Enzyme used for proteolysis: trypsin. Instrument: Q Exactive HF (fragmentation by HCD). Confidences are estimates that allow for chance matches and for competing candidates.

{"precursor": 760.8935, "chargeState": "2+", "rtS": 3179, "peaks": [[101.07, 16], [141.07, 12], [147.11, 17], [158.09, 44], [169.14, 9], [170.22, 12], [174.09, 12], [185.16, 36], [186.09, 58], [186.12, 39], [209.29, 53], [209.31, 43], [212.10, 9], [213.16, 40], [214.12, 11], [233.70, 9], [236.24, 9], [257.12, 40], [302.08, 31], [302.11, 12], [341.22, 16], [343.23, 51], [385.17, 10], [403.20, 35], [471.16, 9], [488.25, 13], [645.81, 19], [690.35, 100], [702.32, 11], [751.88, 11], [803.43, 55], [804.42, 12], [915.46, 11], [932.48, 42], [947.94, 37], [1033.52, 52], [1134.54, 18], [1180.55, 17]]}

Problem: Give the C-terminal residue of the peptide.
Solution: Arginine [R].

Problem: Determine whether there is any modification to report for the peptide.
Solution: Yes, the peptide carries oxidation on M4.

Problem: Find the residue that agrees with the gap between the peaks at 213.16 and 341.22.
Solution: The residue mass of glutamine (Q) is 128.06, which matches the gap of 128.06.

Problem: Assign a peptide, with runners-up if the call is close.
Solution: VLQM(ox)TEISSINNR - 99%

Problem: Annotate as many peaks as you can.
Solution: 101.07: immonium Q, 158.09: y1-17, 185.16: a2, 213.16: b2, 341.22: b3, 403.20: y3, 488.25: b4, 645.81: y11-18^2, 690.35: y6, 751.88: precursor-18^2, 803.43: y7, 915.46: y8-17, 932.48: y8, 1033.52: y9, 1180.55: y10

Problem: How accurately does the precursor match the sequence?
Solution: Error in ppm: +3.9 (calculated m/z 760.8905).

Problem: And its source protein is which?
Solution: NAD kinase (nadK, A0A3S6QN07, Liquorilactobacillus hordei), residues 178 to 190.